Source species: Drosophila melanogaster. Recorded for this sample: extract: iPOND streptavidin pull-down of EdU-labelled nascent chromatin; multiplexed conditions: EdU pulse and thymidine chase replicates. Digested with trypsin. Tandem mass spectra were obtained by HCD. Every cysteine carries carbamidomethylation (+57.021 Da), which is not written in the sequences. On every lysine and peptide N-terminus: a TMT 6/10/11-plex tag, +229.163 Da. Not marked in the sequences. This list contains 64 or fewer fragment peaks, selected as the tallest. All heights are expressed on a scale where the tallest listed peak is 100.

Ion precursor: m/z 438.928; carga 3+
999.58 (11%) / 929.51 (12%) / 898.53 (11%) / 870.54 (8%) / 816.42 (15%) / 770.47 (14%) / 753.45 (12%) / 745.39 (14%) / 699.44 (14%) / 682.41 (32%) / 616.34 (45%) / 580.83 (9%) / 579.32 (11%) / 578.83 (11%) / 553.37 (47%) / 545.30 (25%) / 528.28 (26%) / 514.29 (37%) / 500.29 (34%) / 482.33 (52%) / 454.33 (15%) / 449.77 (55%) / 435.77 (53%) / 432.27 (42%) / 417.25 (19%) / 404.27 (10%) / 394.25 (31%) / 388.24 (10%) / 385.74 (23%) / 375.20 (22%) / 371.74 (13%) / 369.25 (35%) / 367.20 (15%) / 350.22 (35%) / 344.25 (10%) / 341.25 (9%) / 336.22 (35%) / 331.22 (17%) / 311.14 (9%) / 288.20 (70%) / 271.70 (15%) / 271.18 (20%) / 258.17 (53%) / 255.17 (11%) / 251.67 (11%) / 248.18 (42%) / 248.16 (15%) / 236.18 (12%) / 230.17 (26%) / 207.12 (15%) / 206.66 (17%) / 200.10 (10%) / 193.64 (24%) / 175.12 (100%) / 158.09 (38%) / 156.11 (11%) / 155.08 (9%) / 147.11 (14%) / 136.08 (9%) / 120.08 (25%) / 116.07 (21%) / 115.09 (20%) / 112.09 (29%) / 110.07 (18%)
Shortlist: {"RLAEAQQ(deam)LR": 0.99}
Modified residues: deamidation on Q7
Monoisotopic mass: 1313.7618 Da
Share of listed intensity explained: 53%
Bond coverage: 8 of 8
Organism: Drosophila melanogaster
Precursor neutral mass: 1313.762 Da
Marked peaks:
m/z 175.12: y1
m/z 288.20: y2
m/z 417.25: y3
m/z 545.30: y4
m/z 616.34: y5
m/z 745.39: y6
m/z 816.42: y7
m/z 929.51: y8
m/z 193.64: b1(2+)
m/z 699.44: b4
m/z 350.22: b4(2+)
m/z 770.47: b5
m/z 385.74: b5(2+)
m/z 898.53: b6
m/z 449.77: b6(2+)
m/z 514.29: b7(2+)
m/z 158.09: y1-NH3
m/z 271.18: y2-NH3
m/z 528.28: y4-NH3
m/z 482.33: b2-NH3
m/z 553.37: b3-NH3
m/z 682.41: b4-NH3
m/z 753.45: b5-NH3
m/z 870.54: a6
m/z 200.10: internal AQ
m/z 112.09: imm. R-NH3
m/z 230.17: tag ion